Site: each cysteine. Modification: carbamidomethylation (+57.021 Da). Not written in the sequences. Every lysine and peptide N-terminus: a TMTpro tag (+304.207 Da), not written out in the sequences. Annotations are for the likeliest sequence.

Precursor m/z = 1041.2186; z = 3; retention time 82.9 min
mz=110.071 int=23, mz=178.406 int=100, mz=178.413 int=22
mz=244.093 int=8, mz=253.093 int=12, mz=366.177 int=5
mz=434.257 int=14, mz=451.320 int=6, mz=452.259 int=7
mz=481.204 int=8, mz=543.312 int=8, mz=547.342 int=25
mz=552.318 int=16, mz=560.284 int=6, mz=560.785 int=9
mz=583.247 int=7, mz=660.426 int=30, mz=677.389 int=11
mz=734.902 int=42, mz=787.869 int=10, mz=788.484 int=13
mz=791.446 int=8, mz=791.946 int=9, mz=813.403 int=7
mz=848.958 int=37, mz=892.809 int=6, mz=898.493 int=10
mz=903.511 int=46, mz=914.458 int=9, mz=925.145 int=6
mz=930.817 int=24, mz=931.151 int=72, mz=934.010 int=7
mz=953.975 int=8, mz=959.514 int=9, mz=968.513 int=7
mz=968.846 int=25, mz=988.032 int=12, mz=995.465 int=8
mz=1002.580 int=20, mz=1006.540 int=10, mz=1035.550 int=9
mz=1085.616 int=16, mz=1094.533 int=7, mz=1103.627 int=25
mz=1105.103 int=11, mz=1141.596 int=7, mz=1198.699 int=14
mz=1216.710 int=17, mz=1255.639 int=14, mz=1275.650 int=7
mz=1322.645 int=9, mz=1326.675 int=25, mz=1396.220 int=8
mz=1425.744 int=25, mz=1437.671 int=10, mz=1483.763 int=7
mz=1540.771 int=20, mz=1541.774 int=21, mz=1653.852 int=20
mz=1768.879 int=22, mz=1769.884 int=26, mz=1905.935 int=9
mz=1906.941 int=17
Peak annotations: 110.071 = immonium H; 244.093 = int QD; 253.093 = int HD; 366.177 = int LHD; 434.257 = b1; 481.204 = int HDLD; 547.342 = b2; 583.247 = int PQGGQD; 660.426 = b3; 677.389 = b9(2+); 734.902 = b10(2+); 788.484 = b4; 791.446 = b11(2+); 791.946 = b11(2+) iso1; 848.958 = b12(2+); 898.493 = b13(2+); 903.511 = b5; 914.458 = y9; 934.010 = b14(2+); 1002.580 = b6; 1035.550 = precursor-NH3(3+); 1085.616 = b7-H2O; 1103.627 = b7; 1141.596 = y11; 1198.699 = b8-H2O; 1216.710 = b8; 1255.639 = y12; 1326.675 = y13; 1425.744 = y14; 1540.771 = y15; 1541.774 = y15 iso1; 1653.852 = y16; 1768.879 = y17; 1769.884 = y17 iso1; 1905.935 = y18; 1906.941 = y18 iso1
Candidates:
1) EIIQDVTLHDLDVANARPQGGQDILS (prob. 99%)
PTMs: only the fixed ones
Theoretical neutral mass: 3120.6376 Da
Precursor error: -1.2 ppm
Matched intensity: 59%
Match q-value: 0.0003
Protein: RuvB-like 1 (RUVBL1, Q9Y265)
Protein positions: 233-258
Taxon: Homo sapiens
Measured neutral mass: 3120.634 Da
Order taken from the database: A16-R17, P18-S26

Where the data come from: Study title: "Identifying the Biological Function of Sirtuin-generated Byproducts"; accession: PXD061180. The sample material stems from Homo sapiens. Conditions of this sample: strain: HCT116; material: cell lysate; extract: soluble fraction after 48-58 °C heat gradient; multiplexed treatments: water control, O-acetyl-ADP-ribose, ADP-ribose, nicotinamide, NAD, AMP (1 mM each). Cleavage enzyme: trypsin. The mass spectrometer used was Orbitrap Fusion Lumos, with HCD as the fragmentation method.